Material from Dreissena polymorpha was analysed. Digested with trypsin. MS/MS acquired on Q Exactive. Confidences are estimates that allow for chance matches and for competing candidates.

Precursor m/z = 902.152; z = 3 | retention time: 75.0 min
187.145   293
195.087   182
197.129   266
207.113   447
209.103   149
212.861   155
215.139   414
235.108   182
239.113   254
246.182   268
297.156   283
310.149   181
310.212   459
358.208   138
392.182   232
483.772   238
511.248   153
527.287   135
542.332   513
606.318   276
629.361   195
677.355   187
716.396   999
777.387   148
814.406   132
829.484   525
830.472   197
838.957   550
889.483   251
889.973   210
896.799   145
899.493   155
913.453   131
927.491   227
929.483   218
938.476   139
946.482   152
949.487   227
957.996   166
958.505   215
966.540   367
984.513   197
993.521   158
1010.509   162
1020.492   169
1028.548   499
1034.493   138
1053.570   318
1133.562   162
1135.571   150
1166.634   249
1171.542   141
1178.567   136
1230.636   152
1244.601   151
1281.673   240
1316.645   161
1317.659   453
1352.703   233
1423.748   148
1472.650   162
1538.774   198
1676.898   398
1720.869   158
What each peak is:
m/z 246.182: y2+ +VK
m/z 542.332: y5+ +PAQ
m/z 629.361: y6+ +S
m/z 716.396: y7+ +S
m/z 829.484: y8+ +I
m/z 966.540: y9+ +H
m/z 483.772: y9++
m/z 1053.570: y10+ +S
m/z 527.287: y10++
m/z 1166.634: y11+ +L
m/z 1676.898: y17+
m/z 838.957: y17++
m/z 889.483: y18++ +T
m/z 957.996: y19++ +H
m/z 993.521: y20++ +A
m/z 215.139: b2+ +LT
m/z 606.318: b5+ +LYD
m/z 927.491: b8+ +IAH
m/z 1028.548: b9+ +T
m/z 1281.673: b12+ +PGV
m/z 1352.703: b13+ +A
m/z 1423.748: b14+ +A
m/z 1538.774: b15+ +D
m/z 938.476: b18++ +LSH
m/z 949.487: y19-NH3++
m/z 984.513: y20-H2O++
m/z 197.129: b2-H2O+
m/z 310.212: b3-H2O+
m/z 1720.869: b17-H2O+
m/z 929.483: b18-H2O++
m/z 187.145: a2+
m/z 899.493: a8+
m/z 209.103: internal-AH
m/z 239.113: internal-HT
m/z 297.156: internal-PAQ
m/z 310.149: internal-AHT
m/z 392.182: internal-LYD
m/z 511.248: internal-PGVAAD
m/z 958.505: y19++ 13C
Top candidate: LTLYDIAHTPGVAADLSHISSPAQVK (prob. 99%)
Calculated mass: 2703.4232 Da
Intensity explained: 71%
Backbone bonds with an ion: 17 of 25
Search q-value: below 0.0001
From protein: Malate dehydrogenase (DPMN_015917, A0A9D4S426)
Location: 53-78
Organism: Dreissena polymorpha
Precursor neutral mass: 2703.434 Da
Residues whose order the peaks leave open: L1-T2, L3-D5, P10-V12, P22-Q24, V25-K26